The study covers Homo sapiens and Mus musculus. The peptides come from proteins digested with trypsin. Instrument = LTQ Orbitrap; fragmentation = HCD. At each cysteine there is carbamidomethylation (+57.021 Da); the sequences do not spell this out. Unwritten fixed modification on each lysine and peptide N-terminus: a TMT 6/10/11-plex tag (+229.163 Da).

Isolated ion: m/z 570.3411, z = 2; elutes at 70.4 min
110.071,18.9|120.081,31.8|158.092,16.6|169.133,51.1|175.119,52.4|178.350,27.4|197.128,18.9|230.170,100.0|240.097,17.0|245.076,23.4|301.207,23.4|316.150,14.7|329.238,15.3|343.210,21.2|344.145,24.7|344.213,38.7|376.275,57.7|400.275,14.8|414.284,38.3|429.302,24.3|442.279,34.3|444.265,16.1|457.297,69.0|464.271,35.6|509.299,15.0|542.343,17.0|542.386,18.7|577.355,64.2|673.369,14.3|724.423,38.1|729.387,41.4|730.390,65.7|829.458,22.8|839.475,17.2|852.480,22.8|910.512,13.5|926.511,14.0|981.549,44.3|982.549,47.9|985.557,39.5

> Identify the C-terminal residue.
R = arginine.

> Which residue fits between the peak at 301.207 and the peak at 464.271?
The spacing of 163.064 matches tyrosine (Y), whose residue mass is 163.063.

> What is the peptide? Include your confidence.
AYLFQLR
Probability: 99%
Not ruled out: none

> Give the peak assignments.
230.170: intact tag
577.355: b3
175.119: y1
724.423: b4
464.271: b2
120.081: imm(F)
301.207: b1
852.480: b5
839.475: y6
158.092: y1-17